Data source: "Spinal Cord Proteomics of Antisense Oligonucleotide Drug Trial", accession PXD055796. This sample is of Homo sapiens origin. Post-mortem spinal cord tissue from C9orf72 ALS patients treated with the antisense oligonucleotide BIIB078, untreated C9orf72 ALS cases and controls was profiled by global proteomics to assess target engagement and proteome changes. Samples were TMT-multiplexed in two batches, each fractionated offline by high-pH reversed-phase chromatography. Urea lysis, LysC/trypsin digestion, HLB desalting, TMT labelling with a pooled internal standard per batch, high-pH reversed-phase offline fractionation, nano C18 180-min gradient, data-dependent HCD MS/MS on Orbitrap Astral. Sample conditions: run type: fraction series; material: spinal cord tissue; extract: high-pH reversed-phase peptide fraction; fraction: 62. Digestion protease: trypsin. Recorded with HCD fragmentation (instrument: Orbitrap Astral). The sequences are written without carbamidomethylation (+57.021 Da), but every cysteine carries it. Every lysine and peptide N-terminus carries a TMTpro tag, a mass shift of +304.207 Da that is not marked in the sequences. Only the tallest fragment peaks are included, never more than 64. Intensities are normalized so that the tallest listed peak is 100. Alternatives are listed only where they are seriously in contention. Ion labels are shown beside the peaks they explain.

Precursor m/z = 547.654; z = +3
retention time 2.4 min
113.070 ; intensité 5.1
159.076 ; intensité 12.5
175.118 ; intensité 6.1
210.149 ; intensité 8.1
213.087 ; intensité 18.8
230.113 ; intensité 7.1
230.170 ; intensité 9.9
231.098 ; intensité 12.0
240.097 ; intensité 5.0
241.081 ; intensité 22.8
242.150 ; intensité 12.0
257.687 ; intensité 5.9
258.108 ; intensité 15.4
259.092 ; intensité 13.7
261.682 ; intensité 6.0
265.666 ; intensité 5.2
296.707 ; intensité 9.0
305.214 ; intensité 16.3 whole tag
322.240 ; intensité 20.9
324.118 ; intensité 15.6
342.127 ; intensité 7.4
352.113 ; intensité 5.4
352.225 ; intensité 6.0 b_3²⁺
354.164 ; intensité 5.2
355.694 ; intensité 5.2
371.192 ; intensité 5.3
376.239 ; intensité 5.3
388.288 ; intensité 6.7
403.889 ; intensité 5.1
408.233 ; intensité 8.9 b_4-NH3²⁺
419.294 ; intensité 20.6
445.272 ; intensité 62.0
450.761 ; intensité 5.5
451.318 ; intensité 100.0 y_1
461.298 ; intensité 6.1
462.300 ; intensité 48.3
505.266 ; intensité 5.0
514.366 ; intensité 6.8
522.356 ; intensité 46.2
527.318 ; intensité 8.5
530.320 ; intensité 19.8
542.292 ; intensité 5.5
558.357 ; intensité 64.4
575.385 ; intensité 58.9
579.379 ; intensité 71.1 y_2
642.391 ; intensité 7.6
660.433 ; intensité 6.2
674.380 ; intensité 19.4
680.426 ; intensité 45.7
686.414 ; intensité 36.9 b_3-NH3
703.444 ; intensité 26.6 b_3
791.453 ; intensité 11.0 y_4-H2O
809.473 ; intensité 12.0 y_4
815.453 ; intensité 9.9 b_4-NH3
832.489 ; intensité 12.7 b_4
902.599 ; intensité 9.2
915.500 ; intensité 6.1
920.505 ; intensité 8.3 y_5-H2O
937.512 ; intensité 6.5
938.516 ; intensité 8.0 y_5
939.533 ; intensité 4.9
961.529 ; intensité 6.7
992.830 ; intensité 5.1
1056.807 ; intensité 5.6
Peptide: LREETEQK, fairly confident, 85% or LREEETQK, doubtful, 10%
Two adjacent residues could be the other way round.
Modified residues: only the fixed ones; Formula: C58[13C]14H123N15[15N]4O23; Theoretical neutral mass: 1639.9390 Da; Bond coverage: 4 of 7; From protein: Kinesin-like protein KIF7 (KIF7, Q2M1P5); Position in protein: 842-849; Taxon: Homo sapiens; Measured neutral mass: 1639.940 Da; Order not shown by the fragments: L1-E3, T5-E6